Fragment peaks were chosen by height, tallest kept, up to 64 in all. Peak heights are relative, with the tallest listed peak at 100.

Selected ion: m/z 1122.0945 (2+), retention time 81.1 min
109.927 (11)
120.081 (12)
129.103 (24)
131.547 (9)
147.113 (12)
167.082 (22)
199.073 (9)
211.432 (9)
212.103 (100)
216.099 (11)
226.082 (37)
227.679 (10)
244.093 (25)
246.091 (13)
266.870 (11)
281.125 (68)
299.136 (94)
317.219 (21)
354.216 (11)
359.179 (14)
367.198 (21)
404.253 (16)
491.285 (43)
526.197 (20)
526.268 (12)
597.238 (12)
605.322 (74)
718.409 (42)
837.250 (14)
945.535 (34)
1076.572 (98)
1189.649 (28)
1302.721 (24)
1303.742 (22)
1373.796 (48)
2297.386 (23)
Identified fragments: y1 at 147.113 | y3 at 317.219 | y4 at 404.253 | y5 at 491.285 | y6 at 605.322 | y7 at 718.409 | y9 at 945.535 | y10 at 1076.572 | y11 at 1189.649 | y12 at 1302.721 | y13 at 1373.796 | b2 at 244.093 | y1-H2O at 129.103 | b2-H2O at 226.082 | a2 at 216.099 | int NP at 212.103 | int MN at 246.091 | int PNS-H2O at 281.125 | int PNS at 299.136
First choice: ENPNSLNTALIMNILNSSGIK
Probability: 99%
Modified residues: none
Monoisotopic mass: 2242.1627 Da
Precursor mass error: +5.2 ppm
Intensity explained: 77%
Bonds covered: 12 of 20
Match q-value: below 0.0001
Protein: DUF342 domain-containing protein (FUT82_06145, A0A0B7GQR1)
Location: 101-121
Residues the ladder does not order: E1-N2, P3-T8, N13-I14, G19-I20

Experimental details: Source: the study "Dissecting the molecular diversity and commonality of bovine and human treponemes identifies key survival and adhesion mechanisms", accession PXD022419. Sample conditions: material: cell pellet. Proteins were proteolysed with trypsin. The measurements were made on Q Exactive.